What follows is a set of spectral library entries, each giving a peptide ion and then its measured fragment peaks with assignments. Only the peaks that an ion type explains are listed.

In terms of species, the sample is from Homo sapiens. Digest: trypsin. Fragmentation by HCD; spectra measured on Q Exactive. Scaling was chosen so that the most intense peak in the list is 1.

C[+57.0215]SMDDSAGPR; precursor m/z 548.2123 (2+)
104.0532 (0.13) "immonium M"
133.0434 (0.34) "a_1"
141.0661 (0.05) "internal SA-H2O"
159.0761 (0.09) "internal SA"
175.1194 (0.08) "y_1"
220.0754 (0.36) "a_2"
230.0592 (0.14) "b_2-H2O"
248.0706 (0.48) "b_2"
272.1734 (0.14) "y_2"
329.1937 (0.22) "y_3"
361.1017 (0.16) "b_3-H2O"
379.1093 (0.09) "b_3"
400.2299 (0.17) "y_4"
487.2643 (0.31) "y_5"
539.2079 (0.19) "precursor-H2O²⁺"
539.7023 (0.17) "precursor-NH3²⁺"
602.2877 (0.36) "y_6"
717.3168 (0.80) "y_7"
848.3561 (1.00) "y_8"
917.3732 (0.05) "y_9-H2O"
935.3906 (0.43) "y_9"
Confidence: firm, 99%